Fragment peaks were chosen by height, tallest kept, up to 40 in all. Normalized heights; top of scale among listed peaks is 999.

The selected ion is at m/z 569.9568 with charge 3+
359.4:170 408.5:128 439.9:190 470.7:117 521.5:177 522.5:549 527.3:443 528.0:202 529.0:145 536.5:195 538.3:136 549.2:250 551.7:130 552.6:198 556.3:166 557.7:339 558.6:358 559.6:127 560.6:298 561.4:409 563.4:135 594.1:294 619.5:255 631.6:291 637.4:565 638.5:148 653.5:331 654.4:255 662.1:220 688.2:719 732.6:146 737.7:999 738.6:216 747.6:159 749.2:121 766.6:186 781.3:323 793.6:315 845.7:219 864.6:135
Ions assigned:
mz,ion
359.4,y3
522.5,y4
536.5,b10++
594.1,b11++
619.5,y5-H2O
631.6,y11++
637.4,y5
638.5,y5 isotope
688.2,y12++
737.7,y13++
781.3,y14++
793.6,y7
864.6,y8
Proposed peptide: FSVLM[+15.9949]HLAGVDYPSR
Match probability: 0.99
Modified residues: oxidation on M5
Elemental formula: C77H118N20O22S
Precursor mass error: +2.1 ppm
Intensity explained: 46%
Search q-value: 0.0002
Protein: NADH dehydrogenase [ubiquinone] iron-sulfur protein 3 (nad9, F2YI97)
Organism: Selaginella moellendorffii
Measured neutral mass: 1706.849 Da
Order not fixed by the main ion series: M5-L7, G9-V10, P13-R15

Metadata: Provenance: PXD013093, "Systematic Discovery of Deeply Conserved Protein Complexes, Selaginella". Material from Selaginella moellendorffii was analysed. Sample conditions: run type: fraction series; material: green tissue; extract: native protein extract, size exclusion chromatography; fraction: SEC fraction 05. The proteins had been digested by trypsin. Run on Orbitrap Fusion Lumos. Fragment masses are of low resolution, good to about 0.5 m/z.